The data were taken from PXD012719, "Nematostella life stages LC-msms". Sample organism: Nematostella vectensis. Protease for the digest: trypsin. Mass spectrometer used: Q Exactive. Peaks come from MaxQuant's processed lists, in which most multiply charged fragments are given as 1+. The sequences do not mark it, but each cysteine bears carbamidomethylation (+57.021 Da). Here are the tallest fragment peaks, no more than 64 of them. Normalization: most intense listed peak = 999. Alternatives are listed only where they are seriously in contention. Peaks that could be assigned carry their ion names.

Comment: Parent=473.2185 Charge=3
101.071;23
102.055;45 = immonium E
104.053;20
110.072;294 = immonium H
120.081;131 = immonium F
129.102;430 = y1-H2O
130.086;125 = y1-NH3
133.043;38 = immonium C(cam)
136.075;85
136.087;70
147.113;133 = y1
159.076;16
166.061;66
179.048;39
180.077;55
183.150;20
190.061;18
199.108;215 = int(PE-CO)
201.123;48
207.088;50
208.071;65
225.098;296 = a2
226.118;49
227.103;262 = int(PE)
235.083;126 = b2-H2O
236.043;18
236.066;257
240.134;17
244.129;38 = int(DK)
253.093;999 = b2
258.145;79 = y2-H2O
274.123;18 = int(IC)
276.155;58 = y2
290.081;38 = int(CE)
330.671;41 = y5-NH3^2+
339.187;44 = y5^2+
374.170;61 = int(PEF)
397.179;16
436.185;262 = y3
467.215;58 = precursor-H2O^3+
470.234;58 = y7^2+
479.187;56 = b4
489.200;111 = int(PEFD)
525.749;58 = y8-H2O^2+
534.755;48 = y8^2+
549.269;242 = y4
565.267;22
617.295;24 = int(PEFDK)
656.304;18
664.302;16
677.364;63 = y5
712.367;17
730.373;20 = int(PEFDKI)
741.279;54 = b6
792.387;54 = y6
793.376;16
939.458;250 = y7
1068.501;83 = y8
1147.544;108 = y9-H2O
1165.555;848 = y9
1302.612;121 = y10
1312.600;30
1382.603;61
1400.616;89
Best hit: DHPEFDKICEK
Probability correct: 99%
Alternatives: none
Mods: only the fixed ones
Monoisotopic mass: 1416.6344 Da
Precursor mass error: -0.5 ppm
Matched intensity: 83%
Observed mass: 1416.634 Da
Residues the ladder does not order: none